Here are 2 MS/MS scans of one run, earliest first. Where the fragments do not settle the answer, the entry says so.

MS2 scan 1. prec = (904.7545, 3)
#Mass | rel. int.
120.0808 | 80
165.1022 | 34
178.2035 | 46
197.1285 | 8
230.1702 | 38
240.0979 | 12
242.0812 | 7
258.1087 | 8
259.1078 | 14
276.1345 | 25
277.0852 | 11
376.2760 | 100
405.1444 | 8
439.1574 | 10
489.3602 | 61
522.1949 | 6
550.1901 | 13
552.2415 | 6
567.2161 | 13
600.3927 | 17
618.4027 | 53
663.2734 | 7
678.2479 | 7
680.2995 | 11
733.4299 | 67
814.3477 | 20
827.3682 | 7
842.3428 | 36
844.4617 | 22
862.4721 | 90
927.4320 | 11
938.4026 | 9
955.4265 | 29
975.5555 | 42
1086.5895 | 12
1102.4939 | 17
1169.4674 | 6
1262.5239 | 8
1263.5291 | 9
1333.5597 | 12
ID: unknown

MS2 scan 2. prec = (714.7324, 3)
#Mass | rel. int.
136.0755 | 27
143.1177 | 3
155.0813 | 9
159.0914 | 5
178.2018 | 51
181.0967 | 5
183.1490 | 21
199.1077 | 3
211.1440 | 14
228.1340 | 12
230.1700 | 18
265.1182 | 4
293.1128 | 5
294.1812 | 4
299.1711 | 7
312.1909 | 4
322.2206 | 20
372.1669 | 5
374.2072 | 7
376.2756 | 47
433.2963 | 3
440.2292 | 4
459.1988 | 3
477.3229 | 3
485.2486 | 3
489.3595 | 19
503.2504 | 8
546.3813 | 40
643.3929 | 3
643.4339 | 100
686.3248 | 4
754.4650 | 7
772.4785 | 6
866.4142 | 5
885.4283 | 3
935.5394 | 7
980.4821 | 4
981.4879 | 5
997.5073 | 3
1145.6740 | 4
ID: unassigned

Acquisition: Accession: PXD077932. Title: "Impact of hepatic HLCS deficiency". Taxon: Mus musculus. The sample: run type: fraction series; material: liver; genotype: Hlcs floxed; time: 24 h fasted; tmt mix: eGFP-injected control and iCre-injected Hlcs liver knockout; fraction: 5. enzyme=trypsin. Spectra from Orbitrap Fusion Lumos, fragmentation method HCD.